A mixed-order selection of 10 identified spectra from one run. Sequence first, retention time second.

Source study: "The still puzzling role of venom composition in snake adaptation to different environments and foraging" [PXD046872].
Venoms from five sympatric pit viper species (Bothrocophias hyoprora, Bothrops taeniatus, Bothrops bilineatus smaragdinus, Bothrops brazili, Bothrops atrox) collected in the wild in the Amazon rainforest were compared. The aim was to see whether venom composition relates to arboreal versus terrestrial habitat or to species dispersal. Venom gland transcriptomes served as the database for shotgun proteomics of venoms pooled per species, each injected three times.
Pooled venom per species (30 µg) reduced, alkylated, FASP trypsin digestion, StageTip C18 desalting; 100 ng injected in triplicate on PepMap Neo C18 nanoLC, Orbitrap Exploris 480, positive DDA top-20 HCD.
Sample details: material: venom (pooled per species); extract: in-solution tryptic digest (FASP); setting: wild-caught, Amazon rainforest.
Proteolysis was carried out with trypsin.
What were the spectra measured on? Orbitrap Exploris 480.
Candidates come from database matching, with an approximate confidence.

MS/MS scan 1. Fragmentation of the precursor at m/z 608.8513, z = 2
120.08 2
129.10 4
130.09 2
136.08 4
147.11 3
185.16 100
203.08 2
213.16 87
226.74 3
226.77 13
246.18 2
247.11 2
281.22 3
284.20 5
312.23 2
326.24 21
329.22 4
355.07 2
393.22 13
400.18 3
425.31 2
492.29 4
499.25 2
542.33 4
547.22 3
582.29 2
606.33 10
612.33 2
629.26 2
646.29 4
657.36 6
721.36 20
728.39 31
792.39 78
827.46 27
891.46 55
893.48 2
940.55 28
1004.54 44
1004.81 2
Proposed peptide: LVIVADNVM(+15.99)VK [99%]
Peaks accounted for: {"129.10": "y1-H2O+", "130.09": "y1-NH3+", "147.11": "y1+", "185.16": "a2+", "213.16": "b2+", "246.18": "y2+", "247.11": "internal VM(+15.99)", "284.20": "internal IVA", "312.23": "internal VIV", "326.24": "b3+", "329.22": "y3-CH4SO+", "393.22": "y3+", "400.18": "internal VADN", "425.31": "b4+", "492.29": "y4+", "542.33": "y5-CH4SO+", "606.33": "y5+", "657.36": "y6-CH4SO+", "721.36": "y6+", "728.39": "y7-CH4SO+", "792.39": "y7+", "827.46": "y8-CH4SO+", "891.46": "y8+", "940.55": "y9-CH4SO+", "1004.54": "y9+"}
Eluted at 25.5 min

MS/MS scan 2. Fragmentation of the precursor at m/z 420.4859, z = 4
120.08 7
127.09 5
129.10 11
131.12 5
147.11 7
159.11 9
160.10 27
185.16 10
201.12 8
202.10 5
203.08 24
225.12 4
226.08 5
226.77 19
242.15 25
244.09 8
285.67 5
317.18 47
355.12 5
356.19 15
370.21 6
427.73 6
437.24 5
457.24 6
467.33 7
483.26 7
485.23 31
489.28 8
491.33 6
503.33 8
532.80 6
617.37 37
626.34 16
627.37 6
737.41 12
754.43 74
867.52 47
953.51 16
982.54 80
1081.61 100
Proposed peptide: IQNEIVDLHNSLRK [99%]
Peaks accounted for: {"129.10": "y1-H2O+", "147.11": "y1+", "201.12": "internal SL", "225.12": "b2-NH3+", "226.08": "internal NE-H2O", "242.15": "b2+", "244.09": "internal NE", "356.19": "b3+", "457.24": "a4+", "483.26": "y8-NH3++", "485.23": "b4+", "503.33": "y4+", "532.80": "y9-NH3++", "617.37": "y5+", "737.41": "y6-NH3+", "754.43": "y6+", "867.52": "y7+", "982.54": "y8+", "1081.61": "y9+"}
Eluted at 21.9 min

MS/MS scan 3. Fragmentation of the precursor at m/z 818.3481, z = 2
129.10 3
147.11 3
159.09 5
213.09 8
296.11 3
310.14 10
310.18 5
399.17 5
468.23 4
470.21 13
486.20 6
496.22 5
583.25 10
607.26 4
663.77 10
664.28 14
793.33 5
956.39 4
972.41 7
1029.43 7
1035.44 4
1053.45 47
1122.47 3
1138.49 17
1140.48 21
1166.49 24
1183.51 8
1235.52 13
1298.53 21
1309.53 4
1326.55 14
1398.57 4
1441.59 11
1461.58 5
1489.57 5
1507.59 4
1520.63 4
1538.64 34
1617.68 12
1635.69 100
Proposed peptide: PPDWSPYEGHC(+57.02)YK [99%]
Peaks accounted for: {"129.10": "y1-H2O+", "147.11": "y1+", "159.09": "W immonium", "213.09": "internal PD", "310.14": "b3+", "310.18": "y2+", "399.17": "internal PDW", "470.21": "y3+", "486.20": "internal PDWS", "496.22": "b4+", "583.25": "b5+", "607.26": "y4+", "663.77": "b11++", "793.33": "y6+", "956.39": "y7+", "972.41": "b8+", "1029.43": "b9+", "1035.44": "y8-H2O+", "1053.45": "y8+", "1122.47": "y9-H2O+", "1138.49": "a10+", "1140.48": "y9+", "1166.49": "b10+", "1309.53": "y10-NH3+", "1326.55": "y10+", "1441.59": "y11+", "1461.58": "a12+", "1489.57": "b12+", "1520.63": "y12-H2O+", "1538.64": "y12+", "1635.69": "precursor+"}
Eluted at 24.8 min

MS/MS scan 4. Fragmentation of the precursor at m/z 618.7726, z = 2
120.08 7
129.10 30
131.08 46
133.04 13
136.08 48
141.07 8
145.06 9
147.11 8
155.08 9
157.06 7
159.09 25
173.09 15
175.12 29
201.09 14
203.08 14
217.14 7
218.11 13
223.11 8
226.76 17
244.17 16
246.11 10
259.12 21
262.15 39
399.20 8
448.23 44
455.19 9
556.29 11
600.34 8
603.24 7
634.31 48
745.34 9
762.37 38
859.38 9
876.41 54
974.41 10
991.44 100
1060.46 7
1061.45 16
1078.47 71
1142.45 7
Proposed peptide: (+43.01)-TTDNQWWSR [90%]
Peaks accounted for: {"145.06": "b1+", "159.09": "W immonium", "175.12": "y1+", "218.11": "a2+", "246.11": "b2+", "262.15": "y2+", "448.23": "y3+", "603.24": "b5+", "634.31": "y4+", "745.34": "y5-NH3+", "762.37": "y5+", "859.38": "y6-NH3+", "876.41": "y6+", "974.41": "y7-NH3+", "991.44": "y7+"}
Eluted at 26.1 min

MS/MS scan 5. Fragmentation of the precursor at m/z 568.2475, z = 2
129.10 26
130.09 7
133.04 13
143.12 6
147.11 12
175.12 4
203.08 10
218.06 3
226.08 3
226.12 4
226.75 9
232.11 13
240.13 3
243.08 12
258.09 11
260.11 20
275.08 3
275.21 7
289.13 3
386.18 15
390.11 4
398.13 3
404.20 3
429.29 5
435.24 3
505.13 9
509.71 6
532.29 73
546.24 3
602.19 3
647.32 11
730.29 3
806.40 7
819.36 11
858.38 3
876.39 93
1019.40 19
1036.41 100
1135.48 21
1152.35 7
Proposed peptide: VC(+57.02)GGDDPC(+57.02)KK [99%]
Peaks accounted for: {"129.10": "y1-H2O+", "130.09": "y1-NH3+", "133.04": "C(cam) immonium", "147.11": "y1+", "218.06": "internal C(+57.02)G", "232.11": "a2+", "258.09": "internal PC(+57.02)", "260.11": "b2+", "275.08": "internal C(+57.02)GG", "275.21": "y2+", "289.13": "a3+", "386.18": "internal PC(+57.02)K", "390.11": "internal C(+57.02)GGD", "435.24": "y3+", "509.71": "y9-H2O++", "532.29": "y4+", "647.32": "y5+", "819.36": "y7+", "858.38": "y8-H2O+", "876.39": "y8+", "1019.40": "y9-NH3+", "1036.41": "y9+", "1135.48": "precursor+"}
Eluted at 15.1 min

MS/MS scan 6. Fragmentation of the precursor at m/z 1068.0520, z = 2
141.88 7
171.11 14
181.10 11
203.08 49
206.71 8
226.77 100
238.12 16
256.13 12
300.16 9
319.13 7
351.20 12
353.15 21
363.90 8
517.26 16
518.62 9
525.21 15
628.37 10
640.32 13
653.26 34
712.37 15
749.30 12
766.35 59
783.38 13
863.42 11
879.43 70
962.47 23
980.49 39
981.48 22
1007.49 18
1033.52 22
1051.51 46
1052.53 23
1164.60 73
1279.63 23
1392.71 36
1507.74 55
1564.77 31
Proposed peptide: SHDNAQLLTAIDLDGPTIGIA [99%]
Peaks accounted for: {"171.11": "internal IG", "238.12": "internal GPT-H2O", "256.13": "internal GPT", "300.16": "internal AID", "517.26": "b10-H2O++", "525.21": "b5+", "628.37": "y7+", "640.32": "b12++", "653.26": "b6+", "766.35": "b7+", "879.43": "b8+", "962.47": "b9-H2O+", "1051.51": "b10+", "1164.60": "b11+", "1279.63": "b12+", "1392.71": "b13+", "1507.74": "b14+", "1564.77": "b15+"}
Eluted at 41.0 min

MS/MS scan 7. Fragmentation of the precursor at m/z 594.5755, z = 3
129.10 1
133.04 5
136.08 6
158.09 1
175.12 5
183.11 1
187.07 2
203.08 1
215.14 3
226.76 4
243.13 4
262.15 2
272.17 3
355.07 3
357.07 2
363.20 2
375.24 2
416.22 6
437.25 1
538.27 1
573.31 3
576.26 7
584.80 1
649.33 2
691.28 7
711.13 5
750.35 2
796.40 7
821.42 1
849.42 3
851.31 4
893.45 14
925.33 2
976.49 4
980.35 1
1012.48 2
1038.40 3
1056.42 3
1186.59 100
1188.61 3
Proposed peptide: ELLEMGEEC(+57.02)DC(+57.02)GSPR [99%]
Peaks accounted for: {"133.04": "C(cam) immonium", "158.09": "y1-NH3+", "175.12": "y1+", "215.14": "a2+", "243.13": "b2+", "272.17": "y2+", "416.22": "y4+", "576.26": "y5+", "691.28": "y6+", "851.31": "y7+", "980.35": "y8+"}
Eluted at 26.4 min

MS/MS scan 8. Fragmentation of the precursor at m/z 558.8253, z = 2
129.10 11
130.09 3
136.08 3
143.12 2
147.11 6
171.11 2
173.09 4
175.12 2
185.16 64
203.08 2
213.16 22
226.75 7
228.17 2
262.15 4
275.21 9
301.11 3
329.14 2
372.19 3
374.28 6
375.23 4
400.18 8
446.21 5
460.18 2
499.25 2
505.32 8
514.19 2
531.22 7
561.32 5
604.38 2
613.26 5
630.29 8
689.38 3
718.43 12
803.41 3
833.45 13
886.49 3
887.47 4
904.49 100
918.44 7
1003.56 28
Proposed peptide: IVADNVMVKK [99%]
Peaks accounted for: {"129.10": "y1-H2O+", "130.09": "y1-NH3+", "143.12": "internal VA-CO", "147.11": "y1+", "171.11": "internal VA", "185.16": "a2+", "213.16": "b2+", "228.17": "internal VK", "275.21": "y2+", "301.11": "internal ADN", "329.14": "internal DNV", "374.28": "y3+", "400.18": "internal VADN", "460.18": "internal DNVM", "505.32": "y4+", "604.38": "y5+", "718.43": "y6+", "833.45": "y7+", "886.49": "y8-H2O+", "887.47": "y8-NH3+", "904.49": "y8+", "1003.56": "y9+"}
Eluted at 23.7 min

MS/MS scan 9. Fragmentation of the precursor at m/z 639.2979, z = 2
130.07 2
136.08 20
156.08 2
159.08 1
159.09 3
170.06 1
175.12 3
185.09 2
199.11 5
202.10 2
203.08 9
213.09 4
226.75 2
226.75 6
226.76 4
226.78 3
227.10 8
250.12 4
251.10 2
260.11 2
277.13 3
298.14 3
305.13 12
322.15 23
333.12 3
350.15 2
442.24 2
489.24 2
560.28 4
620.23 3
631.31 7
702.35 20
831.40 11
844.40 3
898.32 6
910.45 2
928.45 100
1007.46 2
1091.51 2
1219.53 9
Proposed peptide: WYPEAAANAER [99%]
Peaks accounted for: {"136.08": "Y immonium", "159.09": "W immonium", "175.12": "y1+", "199.11": "internal PE-CO", "227.10": "internal PE", "298.14": "internal PEA", "322.15": "a2+", "350.15": "b2+", "489.24": "y4+", "560.28": "y5+", "631.31": "y6+", "702.35": "y7+", "831.40": "y8+", "910.45": "y9-H2O+", "928.45": "y9+", "1091.51": "y10+"}
Eluted at 23.0 min

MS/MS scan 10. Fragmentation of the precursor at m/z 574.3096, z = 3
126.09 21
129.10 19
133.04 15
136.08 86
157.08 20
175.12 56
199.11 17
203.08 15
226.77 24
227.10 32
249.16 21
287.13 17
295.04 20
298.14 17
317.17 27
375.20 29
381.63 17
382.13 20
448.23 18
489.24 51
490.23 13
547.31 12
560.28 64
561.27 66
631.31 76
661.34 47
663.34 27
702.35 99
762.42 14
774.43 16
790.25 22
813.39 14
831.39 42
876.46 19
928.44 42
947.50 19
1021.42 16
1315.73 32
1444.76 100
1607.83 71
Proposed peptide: RIYETVNALNVIC(+57.02)R [99%]
Peaks accounted for: {"133.04": "C(cam) immonium", "136.08": "Y immonium", "175.12": "y1+", "448.23": "y3+", "547.31": "y4+", "661.34": "y5+", "663.34": "b5+", "762.42": "b6+", "774.43": "y6+", "876.46": "b7+", "947.50": "b8+"}
Eluted at 29.1 min